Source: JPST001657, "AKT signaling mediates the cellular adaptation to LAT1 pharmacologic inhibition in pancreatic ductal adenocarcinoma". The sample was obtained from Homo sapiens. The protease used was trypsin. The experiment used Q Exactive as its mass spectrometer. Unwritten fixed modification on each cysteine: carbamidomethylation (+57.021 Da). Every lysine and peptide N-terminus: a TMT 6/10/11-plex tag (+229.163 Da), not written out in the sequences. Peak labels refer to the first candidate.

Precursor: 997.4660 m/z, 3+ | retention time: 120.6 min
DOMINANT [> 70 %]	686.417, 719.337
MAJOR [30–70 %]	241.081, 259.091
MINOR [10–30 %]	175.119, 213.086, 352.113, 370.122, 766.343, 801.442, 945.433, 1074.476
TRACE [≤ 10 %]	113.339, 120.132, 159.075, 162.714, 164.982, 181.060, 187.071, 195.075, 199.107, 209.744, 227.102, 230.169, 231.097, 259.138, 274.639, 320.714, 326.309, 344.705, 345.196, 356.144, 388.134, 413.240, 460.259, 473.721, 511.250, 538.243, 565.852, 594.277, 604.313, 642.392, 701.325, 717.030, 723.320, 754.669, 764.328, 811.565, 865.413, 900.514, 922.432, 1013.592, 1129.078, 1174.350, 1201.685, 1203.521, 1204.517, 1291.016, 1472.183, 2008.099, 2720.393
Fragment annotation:
ion	m/z
y1 +R	175.119
y6	686.417
y7 +D	801.442
y8 +V	900.514
y9 +L	1013.592
b2 +TE	460.259
b4 +SG	604.313
b5 +D	719.337
b7 +PE	945.433
b8 +E	1074.476
b9 +E	1203.521
b5-H2O	701.325
int(PE-CO)	199.107
int(DP)	213.086
int(PE)	227.102
int(EE-CO)	231.097
int(EE-H2O)	241.081
int(EE)	259.091
int(PEE)	356.144
int(EEE-H2O)	370.122
int(EEE)	388.134
int(PLTT)	413.240
cleaved tag	230.169
b9 13C	1204.517
Call: TESGDPEEEEEEEEELVDPLTTVR
How sure: fairly confident
Modifications: only the fixed ones; Monoisotopic mass: 2989.3614 Da; Share of listed intensity explained: 69%; Backbone bonds with an ion: 11 of 23; Precursor neutral mass: 2989.376 Da; Residues whose order the peaks leave open: T1-E2, S3-G4, P6-E7, P19-V23